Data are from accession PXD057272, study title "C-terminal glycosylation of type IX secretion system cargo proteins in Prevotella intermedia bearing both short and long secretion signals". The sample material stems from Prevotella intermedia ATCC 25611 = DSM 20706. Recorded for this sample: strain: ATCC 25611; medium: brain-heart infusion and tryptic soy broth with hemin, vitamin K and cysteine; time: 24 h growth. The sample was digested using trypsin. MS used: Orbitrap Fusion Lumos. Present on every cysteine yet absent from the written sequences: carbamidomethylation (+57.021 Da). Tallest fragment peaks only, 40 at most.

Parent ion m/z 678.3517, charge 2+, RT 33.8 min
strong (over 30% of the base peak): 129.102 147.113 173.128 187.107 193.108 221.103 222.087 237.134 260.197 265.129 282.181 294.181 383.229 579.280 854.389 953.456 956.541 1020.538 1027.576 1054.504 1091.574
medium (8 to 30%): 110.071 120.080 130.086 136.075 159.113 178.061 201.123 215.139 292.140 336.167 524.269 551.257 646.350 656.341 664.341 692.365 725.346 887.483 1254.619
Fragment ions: 147.113 y(1)+, 260.197 y(2)+, 579.280 y(5)+, 692.365 y(6)+, 1020.538 y(9)+, 1091.574 y(10)+, 265.129 b(2)+, 336.167 b(3)+, 551.257 b(5)+, 664.341 b(6)+, 129.102 y(1)-H2O+, 130.086 y(1)-NH3+, 956.541 y(9)-CH4SO+, 1027.576 y(10)-CH4SO+, 237.134 a(2)+, 646.350 precursor-CH4SO++, 110.071 imm(H)
Likeliest peptide: (+26)-THATNILGM(ox)DIK (likely)